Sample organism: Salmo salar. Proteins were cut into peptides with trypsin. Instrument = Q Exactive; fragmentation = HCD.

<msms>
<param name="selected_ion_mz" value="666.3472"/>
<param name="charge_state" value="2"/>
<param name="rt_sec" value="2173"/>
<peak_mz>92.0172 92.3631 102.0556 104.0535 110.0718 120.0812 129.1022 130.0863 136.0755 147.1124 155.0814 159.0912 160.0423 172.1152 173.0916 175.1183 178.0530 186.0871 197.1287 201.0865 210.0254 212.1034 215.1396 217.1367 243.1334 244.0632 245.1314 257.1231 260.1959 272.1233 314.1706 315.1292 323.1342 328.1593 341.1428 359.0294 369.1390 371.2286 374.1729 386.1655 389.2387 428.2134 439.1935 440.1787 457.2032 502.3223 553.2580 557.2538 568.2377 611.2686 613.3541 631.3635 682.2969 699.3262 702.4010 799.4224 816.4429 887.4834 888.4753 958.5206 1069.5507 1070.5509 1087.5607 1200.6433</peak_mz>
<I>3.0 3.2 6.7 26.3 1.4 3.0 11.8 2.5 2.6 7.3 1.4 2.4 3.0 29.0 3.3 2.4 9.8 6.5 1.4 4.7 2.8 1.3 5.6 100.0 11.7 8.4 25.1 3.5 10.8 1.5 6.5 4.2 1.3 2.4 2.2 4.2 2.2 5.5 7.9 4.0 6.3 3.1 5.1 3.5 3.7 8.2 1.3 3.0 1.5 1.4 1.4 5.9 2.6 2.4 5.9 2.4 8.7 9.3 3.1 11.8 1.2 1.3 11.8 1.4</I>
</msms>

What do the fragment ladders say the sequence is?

Neutral mass 1330.680 Da (precursor m/z 666.3472, 2+).

The y series is read from the C-terminus and starts from water plus a proton (19.018):
y1 147.1124: +128.0946 = K
y2 260.1959: +113.0835 = L/I
y3 389.2387: +129.0428 = E
y4 502.3223: +113.0836 = L/I
y5 631.3635: +129.0412 = E
y6 702.4010: +71.0375 = A
y7 816.4429: +114.0419 = N
y8 887.4834: +71.0405 = A
y9 958.5206: +71.0372 = A
y10 1087.5607: +129.0401 = E
y11 1200.6433: +113.0826 = L/I
MH+ exceeds the last y ion by 131.04, corresponding to M

b ladder as read from the N-terminus, with a proton (1.007) as the base:
b2 245.1314: +244.1241 = a mass that would fit F + P, or L/I + M
b3 374.1729: +129.0415 = E

So the match is MLEAANAELELK, and its mass works out to 1330.680 Da. The steps do not tell L from I, so the letters chosen there are not shown by the ladders.

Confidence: confident
Marked peaks: 102.0556: immonium E; 104.0535: immonium M; 129.1022: y1-H2O; 130.0863: y1-NH3; 147.1124: y1; 173.0916: int EA-CO; 186.0871: int AN; 201.0865: int EA; 215.1396: int LE-CO; 217.1367: a2; 243.1334: int LE; 245.1314: b2; 257.1231: int AAN; 260.1959: y2; 272.1233: int EAA; 314.1706: int LEA; 315.1292: int NAE; 328.1593: int AANA; 371.2286: y3-H2O; 374.1729: b3; 386.1655: int EAAN; 389.2387: y3; 428.2134: int NAEL; 502.3223: y4; 613.3541: y5-H2O; 631.3635: y5; 702.4010: y6; 799.4224: y7-NH3; 816.4429: y7; 887.4834: y8; 958.5206: y9; 1069.5507: y10-H2O; 1070.5509: y10-H2O M+1; 1087.5607: y10; 1200.6433: y11